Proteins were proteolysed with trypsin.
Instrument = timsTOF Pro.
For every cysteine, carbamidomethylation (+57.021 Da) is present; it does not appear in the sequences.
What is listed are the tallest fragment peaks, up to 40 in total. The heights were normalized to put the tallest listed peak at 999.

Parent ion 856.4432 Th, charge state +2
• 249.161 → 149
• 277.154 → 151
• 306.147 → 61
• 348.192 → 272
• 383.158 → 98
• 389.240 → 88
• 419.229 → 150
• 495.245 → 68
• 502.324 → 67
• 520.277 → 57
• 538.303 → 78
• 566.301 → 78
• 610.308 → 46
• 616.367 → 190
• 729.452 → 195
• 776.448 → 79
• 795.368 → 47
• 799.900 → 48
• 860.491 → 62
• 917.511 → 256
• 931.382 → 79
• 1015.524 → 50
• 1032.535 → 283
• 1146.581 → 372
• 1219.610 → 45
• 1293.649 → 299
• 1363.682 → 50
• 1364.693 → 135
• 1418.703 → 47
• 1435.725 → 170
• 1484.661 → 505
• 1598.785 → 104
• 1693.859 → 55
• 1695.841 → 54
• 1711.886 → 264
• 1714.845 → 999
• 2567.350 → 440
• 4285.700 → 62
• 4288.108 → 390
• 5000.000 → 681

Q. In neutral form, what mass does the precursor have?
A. 1710.872 Da, calculated as (m/z − 1.00728) × 2.

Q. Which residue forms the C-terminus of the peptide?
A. K, that is, lysine.

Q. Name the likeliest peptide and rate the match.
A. LYAAFNDGMINLLEK
Confidence: 0.99
Runners-up: none

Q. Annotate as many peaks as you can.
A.
  389.240 y3
  502.324 y4
  616.367 y5
  729.452 y6
  860.491 y7
  917.511 y8
  1032.535 y9
  1146.581 y10
  1293.649 y11
  1364.693 y12
  1435.725 y13
  1598.785 y14
  799.900 y14²⁺
  277.154 b2
  348.192 b3
  419.229 b4
  566.301 b5
  795.368 b7
  1015.524 y9-NH3
  1418.703 b13-H2O
  249.161 a2
  538.303 a5
  306.147 YAA internal

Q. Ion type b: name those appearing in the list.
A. b2, b3, b4, b5 and b7.

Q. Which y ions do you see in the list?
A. y3, y4, y5, y6, y7, y8, y9, y10, y11, y12, y13 and y14.